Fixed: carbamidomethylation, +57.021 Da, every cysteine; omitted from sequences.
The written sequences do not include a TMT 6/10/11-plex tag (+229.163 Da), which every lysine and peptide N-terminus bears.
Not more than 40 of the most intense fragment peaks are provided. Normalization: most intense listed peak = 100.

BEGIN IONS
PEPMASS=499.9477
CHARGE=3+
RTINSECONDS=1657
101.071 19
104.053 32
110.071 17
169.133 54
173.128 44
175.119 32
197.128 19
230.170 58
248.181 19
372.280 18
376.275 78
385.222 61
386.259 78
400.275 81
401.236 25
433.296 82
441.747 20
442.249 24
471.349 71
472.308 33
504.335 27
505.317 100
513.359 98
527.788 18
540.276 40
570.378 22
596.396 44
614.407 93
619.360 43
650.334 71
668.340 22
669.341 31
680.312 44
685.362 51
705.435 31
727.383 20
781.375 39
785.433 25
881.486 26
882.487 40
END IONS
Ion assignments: 376.28 = y1+, 505.32 = y2+, 705.44 = y4+, 680.31 = b4+, 104.05 = imm M, 230.17 = tag ion
Peptide candidates: {"M[Oxidation]TDSISIEK": "99%"}
Modifications: oxidation on M1; Mass error: +3.4 ppm; Matched intensity: 20%; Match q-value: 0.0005; Source protein: DNA gyrase subunit A (gyrA, A0ABX6NHL1); Observed mass: 1496.821 Da; Order taken from the database: M1-S4, S6-I7

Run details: Sample organism: Oceanidesulfovibrio marinus. The sample: run type: fraction series; strain: CS1; material: cells. The protease used was trypsin. Spectra were recorded on Q Exactive Plus using HCD fragmentation.